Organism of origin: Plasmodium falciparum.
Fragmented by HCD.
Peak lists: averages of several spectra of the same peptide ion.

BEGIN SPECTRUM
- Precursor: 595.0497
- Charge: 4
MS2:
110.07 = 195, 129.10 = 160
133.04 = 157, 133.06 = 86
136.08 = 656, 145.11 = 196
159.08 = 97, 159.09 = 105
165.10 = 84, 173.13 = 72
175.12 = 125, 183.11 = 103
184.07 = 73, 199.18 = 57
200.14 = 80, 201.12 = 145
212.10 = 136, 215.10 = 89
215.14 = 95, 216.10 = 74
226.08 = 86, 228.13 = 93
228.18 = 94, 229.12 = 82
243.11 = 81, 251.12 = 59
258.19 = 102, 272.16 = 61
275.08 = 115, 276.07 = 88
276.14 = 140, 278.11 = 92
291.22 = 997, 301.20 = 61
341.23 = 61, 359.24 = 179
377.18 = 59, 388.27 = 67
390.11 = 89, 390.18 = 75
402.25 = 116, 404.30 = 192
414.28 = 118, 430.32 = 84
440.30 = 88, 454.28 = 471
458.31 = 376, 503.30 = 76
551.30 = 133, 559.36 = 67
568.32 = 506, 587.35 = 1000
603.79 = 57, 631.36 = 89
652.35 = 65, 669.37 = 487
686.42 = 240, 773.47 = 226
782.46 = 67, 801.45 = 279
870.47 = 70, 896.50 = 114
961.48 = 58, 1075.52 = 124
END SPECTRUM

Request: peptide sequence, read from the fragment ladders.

The precursor has m/z 595.0497 and charge 4+, which gives a neutral mass of 2376.170 Da.

We read the y series from the C-terminus, starting from water plus a proton (19.018):
y1 291.22: +272.20 = K(+144.10)
y2 454.28: +163.06 = Y
y3 568.32: +114.04 = N
y4 669.37: +101.05 = T
y5 782.46: +113.09 = L/I
y6 896.50: +114.04 = N
Last y -> MH+ (whole peptide): 1480.68 = a gap that this step does not resolve

b ions in order from the N-terminus, measured from a proton (1.007):
b1 258.19: +257.18 = L/I with the terminal +144.10
b2 359.24: +101.05 = T
b3 458.31: +99.07 = V
b4 587.35: +129.04 = E
b5 686.42: +99.07 = V
b6 801.45: +115.03 = D
b(n) 961.48: +160.03 = a gap (could be C + G, in either order)
b(n) 1075.52: +114.04 = N

Between the cleavages of b 1075.52 and y 896.50, by the precursor mass: 406.16 = a gap that this step does not resolve

Reading, N- to C-terminus: [+144.1021]-LTVEVD[gap 160.03]N[gap 406.16]NLTNYK[+144.1021] (unresolved stretches are given as masses). Read L as L or I.

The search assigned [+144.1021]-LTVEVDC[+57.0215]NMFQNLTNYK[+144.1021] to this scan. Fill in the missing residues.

C[+57.0215] weighs 160.031, for the gap of 160.03.
MFQ weighs 406.167, for the gap of 406.16.
The whole peptide comes to 2376.170 Da, against 2376.170 measured.

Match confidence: 0.99
Matched peaks:
| m/z | ion |
|---|---|
| 587.35 | b4+ |
| 291.22 | y1+ |
| 136.08 | imm(Y) |
| 568.32 | y3+ |
| 669.37 | y4+ |
| 454.28 | y2+ |
| 458.31 | b3+ |
| 801.45 | b6+ |
| 686.42 | b5+ |
| 145.11 | tag ion |
| 359.24 | b2+ |
| 133.04 | imm(C(cam)) |
| 201.12 | int. TV |
| 276.14 | int. FQ |
| 551.30 | y3-NH3+ |
| 1075.52 | b8+ |
| 275.08 | int. C[+57.0215]N |
| 896.50 | y6+ |
| 183.11 | int. TV-H2O |
| 258.19 | b1+ |
| 215.14 | int. LT |
| 228.13 | int. NL |
| 278.11 | int. NY |
| 215.10 | int. VD |
| 390.11 | int. DC[+57.0215]N |
| 276.07 | int. DC[+57.0215] |
| 440.30 | b3-H2O+ |
| 430.32 | a3+ |
| 229.12 | int. VE |
| 243.11 | int. QN |
| 200.14 | int. NL-CO |
| 390.18 | int. FQN |
| 216.10 | int. TN |
| 173.13 | int. TV-CO |
| 782.46 | y5+ |
| 559.36 | a4+ |
| 652.35 | y4-NH3+ |
| 341.23 | b2-H2O+ |
| 961.48 | b7+ |